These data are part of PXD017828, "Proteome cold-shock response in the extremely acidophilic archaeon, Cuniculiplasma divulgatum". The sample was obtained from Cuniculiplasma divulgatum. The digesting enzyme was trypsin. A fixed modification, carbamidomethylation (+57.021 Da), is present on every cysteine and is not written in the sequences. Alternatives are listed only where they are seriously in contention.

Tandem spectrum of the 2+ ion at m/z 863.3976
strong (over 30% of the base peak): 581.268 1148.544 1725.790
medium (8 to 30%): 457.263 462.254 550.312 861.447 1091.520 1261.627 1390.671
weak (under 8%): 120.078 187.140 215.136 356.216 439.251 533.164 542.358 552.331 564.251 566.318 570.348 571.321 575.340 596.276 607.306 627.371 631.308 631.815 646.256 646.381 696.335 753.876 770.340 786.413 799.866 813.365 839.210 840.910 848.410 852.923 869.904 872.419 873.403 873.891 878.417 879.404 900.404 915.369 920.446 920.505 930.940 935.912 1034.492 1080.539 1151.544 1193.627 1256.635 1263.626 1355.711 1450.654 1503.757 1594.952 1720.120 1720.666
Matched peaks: y(8) = 920.505 | y(9) = 1080.539 | y(10) = 1193.627 | b(4) = 533.164 | b(5) = 646.256 | prec = 1725.790
Peptide call: NCEEICPTDAIYLK [0.60]